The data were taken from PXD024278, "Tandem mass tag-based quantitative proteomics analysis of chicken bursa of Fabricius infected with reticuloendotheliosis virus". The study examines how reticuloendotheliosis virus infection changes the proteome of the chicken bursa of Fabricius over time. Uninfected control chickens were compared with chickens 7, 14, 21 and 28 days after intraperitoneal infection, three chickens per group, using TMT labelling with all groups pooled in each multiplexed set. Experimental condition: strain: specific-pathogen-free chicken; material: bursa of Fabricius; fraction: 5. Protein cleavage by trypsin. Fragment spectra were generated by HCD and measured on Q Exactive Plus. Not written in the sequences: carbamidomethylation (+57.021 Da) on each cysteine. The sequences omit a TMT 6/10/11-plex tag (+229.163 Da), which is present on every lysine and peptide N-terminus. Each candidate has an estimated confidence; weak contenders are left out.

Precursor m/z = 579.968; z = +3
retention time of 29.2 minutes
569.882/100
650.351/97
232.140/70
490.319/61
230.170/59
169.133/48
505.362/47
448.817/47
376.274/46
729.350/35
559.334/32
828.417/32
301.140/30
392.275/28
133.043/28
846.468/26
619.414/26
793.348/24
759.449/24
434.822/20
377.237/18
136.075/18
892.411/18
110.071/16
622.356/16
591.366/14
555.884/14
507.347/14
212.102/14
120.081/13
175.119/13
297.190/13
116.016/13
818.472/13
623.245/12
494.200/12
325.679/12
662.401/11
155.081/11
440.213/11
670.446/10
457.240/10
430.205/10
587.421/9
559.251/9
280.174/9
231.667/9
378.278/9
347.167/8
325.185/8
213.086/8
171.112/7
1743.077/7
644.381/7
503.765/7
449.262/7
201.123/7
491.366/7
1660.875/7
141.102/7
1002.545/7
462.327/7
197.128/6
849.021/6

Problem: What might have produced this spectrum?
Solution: FICPVVGLEM[Oxidation]N[Deamidated]GR, probability 0.99

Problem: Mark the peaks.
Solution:
650.351 → b3
232.140 → y2
490.319 → b2
230.170 → intact tag
729.350 → y7-CH4SO
828.417 → y8-CH4SO
133.043 → imm C(cam)
846.468 → b5
793.348 → y7
377.237 → b1
892.411 → y8
622.356 → a3
120.081 → imm F
175.119 → y1
818.472 → a5
623.245 → y5
494.200 → y4
430.205 → y4-CH4SO
347.167 → y3
1002.545 → b7
462.327 → a2